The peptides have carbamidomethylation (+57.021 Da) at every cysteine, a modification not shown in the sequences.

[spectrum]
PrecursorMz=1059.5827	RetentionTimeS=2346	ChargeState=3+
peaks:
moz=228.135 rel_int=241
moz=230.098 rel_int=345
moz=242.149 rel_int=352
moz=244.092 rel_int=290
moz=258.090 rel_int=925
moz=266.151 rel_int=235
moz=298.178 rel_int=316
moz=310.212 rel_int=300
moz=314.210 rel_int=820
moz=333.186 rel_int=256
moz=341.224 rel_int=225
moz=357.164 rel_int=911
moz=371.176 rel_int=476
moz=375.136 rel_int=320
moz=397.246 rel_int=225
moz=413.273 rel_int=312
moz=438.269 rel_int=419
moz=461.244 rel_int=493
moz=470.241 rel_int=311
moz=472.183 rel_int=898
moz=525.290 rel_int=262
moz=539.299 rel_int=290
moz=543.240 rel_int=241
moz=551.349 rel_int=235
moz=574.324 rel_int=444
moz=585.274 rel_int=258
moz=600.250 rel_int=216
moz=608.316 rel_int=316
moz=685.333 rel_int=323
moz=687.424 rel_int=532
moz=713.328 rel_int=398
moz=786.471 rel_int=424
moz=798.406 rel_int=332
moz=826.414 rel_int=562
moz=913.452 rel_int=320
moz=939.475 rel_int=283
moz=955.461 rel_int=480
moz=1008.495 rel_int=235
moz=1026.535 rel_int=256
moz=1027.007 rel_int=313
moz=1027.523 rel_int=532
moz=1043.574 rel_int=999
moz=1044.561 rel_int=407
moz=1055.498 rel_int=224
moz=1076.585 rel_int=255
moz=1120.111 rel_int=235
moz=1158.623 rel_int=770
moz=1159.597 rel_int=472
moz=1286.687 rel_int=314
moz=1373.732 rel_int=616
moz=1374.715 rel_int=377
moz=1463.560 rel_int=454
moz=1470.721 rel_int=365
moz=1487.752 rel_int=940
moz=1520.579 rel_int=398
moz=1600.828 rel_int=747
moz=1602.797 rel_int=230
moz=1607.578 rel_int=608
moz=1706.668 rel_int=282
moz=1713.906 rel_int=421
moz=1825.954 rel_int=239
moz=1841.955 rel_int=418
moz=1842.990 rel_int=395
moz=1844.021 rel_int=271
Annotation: 333.186 (y3 +TGR) | 461.244 (y4 +Q) | 574.324 (y5 +L) | 687.424 (y6 +L) | 786.471 (y7 +V) | 1043.574 (y9 +QE) | 1158.623 (y10 +D) | 1286.687 (y11 +K) | 1373.732 (y12 +S) | 1487.752 (y13 +N) | 371.176 (b3 +IPC) | 470.241 (b4 +V) | 585.274 (b5 +D) | 713.328 (b7 +AG) | 826.414 (b8 +L) | 1026.535 (b10 +IS) | 685.333 (a7) | 242.149 (int(AGL)) | 244.092 (int(DAG)) | 310.212 (int(PLV)) | 397.246 (int(SPLV)) | 438.269 (int(PLVQ)) | 472.183 (int(PCVD)) | 551.349 (int(PLVQL))
Possible identities:
- IPCVDAGLISPLVQLLNSKDQEVLLQTGR, 99%
Mods: only the fixed ones; Elemental formula: C139H238N38O44S; Calculated mass: 3175.7275 Da; Backbone bonds with an ion: 16 of 28; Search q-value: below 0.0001

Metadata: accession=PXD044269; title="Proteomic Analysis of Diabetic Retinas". Organism(s): Mus musculus. Retina lysates in T-PER, SDS-PAGE with lanes cut into 3 fractions, in-gel trypsin digestion; nano-LC on a C18 column coupled to a Q Exactive HF-X, top-18 data-dependent MS2. Sample conditions: strain: C57BL/6J; material: retina; extract: global proteome (no glycan enrichment). The sample was digested using trypsin. Fragmentation by HCD.